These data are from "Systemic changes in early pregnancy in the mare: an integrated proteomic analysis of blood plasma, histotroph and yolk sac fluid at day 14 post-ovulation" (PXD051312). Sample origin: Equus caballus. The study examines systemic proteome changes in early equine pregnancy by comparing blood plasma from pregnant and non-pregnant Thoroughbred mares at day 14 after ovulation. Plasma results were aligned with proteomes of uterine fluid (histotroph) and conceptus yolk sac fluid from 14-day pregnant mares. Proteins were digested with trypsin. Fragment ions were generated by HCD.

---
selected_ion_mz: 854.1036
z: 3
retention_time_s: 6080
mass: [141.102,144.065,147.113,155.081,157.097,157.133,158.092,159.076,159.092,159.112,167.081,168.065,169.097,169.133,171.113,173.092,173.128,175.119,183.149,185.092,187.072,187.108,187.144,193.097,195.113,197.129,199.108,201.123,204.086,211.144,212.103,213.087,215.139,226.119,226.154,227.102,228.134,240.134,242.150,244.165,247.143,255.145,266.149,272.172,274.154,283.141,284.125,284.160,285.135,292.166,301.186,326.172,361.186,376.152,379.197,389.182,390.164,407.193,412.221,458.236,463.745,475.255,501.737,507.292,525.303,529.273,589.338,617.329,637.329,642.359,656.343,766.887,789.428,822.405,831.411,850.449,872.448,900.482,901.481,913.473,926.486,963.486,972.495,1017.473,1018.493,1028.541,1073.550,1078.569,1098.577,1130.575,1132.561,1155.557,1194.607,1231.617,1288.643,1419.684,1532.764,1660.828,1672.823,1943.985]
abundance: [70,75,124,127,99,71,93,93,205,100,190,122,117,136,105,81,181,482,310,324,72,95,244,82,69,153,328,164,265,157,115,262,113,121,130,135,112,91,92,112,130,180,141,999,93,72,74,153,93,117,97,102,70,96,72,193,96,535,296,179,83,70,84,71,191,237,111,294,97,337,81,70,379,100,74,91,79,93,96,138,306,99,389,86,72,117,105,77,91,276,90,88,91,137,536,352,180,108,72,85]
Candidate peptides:
1) KYDPIPSVQLMGTGFHFLAGEPR (confident)
PTMs: none
Elemental formula: C118H178N30O32S
Monoisotopic mass: 2559.2944 Da
Precursor mass error: -2.1 ppm
Share of listed intensity explained: 71%
Taxon: Equus caballus
Peak annotations:
y1 +R 175.119
y2 +P 272.172
y4 +GE 458.236
y5 +A 529.273
y6 +L 642.359
y7 +F 789.428
y8 +H 926.486
y8++ 463.745
y9 +F 1073.550
y10 +G 1130.575
y11 +T 1231.617
y12 +G 1288.643
y13 +M 1419.684
y14 +L 1532.764
y14++ 766.887
y15 +Q 1660.828
y18 +PSV 1943.985
y18++ 972.495
b2 +KY 292.166
b3 +D 407.193
b5 +PI 617.329
b8 +PSV 900.482
b9 +Q 1028.541
y1-NH3 158.092
y2-NH3 255.145
y15-NH3++ 822.405
y18-H2O++ 963.486
b2-H2O 274.154
b3-H2O 389.182
b3-NH3 390.164
b12-H2O++ 656.343
a3 379.197
a5 589.338
internal PS-CO 157.097
internal GT 159.076
internal SV-CO 159.112
internal PS-H2O 167.081
internal SV-H2O 169.097
internal PI-CO 183.149
internal PS 185.092
internal GE 187.072
internal SV 187.108
internal EP-CO 199.108
internal PI 211.144
internal DP 213.087
internal EP 227.102
internal VQ 228.134
internal QL 242.150
internal PSV-H2O 266.149
internal GEP 284.125
internal PSV 284.160
internal FH 285.135
internal DPI 326.172
internal YDP 376.152
internal PSVQ 412.221
internal PSVQL 525.303
b8 isotope 901.481